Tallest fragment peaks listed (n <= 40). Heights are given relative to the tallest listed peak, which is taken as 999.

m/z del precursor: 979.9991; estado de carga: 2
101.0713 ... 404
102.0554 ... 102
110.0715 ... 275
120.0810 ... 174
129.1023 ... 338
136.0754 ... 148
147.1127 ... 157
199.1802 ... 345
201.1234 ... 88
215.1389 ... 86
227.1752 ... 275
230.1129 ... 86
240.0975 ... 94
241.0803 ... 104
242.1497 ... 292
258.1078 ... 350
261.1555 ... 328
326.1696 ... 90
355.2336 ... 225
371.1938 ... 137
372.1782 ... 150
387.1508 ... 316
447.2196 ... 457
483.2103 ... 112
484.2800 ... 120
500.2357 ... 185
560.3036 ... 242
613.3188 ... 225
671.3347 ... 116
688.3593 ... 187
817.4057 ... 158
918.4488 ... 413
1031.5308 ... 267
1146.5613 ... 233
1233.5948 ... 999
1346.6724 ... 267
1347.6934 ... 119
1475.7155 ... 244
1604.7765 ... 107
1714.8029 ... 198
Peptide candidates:
1. ILQEEISDLTEQLGEGGK	0.99
PTMs: none; Precursor mass error: -0.4 ppm; Cleavages seen: 14 of 17; Source protein: Myosin heavy chain 7-like isoform X1 (myh7l, A0AC58H620); Species: Danio rerio; Observed mass: 1957.984 Da
Interpreted peaks: 101.0713 is Q immonium; 102.0554 is E immonium; 129.1023 is y1-18; 147.1127 is y1; 199.1802 is a2; 201.1234 is internal IS; 215.1389 is internal LT; 227.1752 is b2; 230.1129 is internal QE-28; 240.0975 is internal QE-18; 242.1497 is internal LQ; 258.1078 is internal QE; 261.1555 is y3; 355.2336 is b3; 371.1938 is internal LQE; 372.1782 is internal EEI; 387.1508 is internal QEE; 447.2196 is y5; 484.2800 is b4; 500.2357 is internal LQEE; 560.3036 is y6; 613.3188 is b5; 671.3347 is y7-17; 688.3593 is y7; 817.4057 is y8; 918.4488 is y9; 1031.5308 is y10; 1146.5613 is y11; 1233.5948 is y12; 1346.6724 is y13; 1475.7155 is y14; 1604.7765 is y15; 1714.8029 is y16-18

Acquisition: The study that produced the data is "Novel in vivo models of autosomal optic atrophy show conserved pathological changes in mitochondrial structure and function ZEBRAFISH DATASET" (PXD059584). This one is from Danio rerio. Conditions of this sample: material: larval heads. Digestion protease: trypsin. Mass spectrometer: Q Exactive. Charge deconvolution was applied to those fragments whose charge was readable.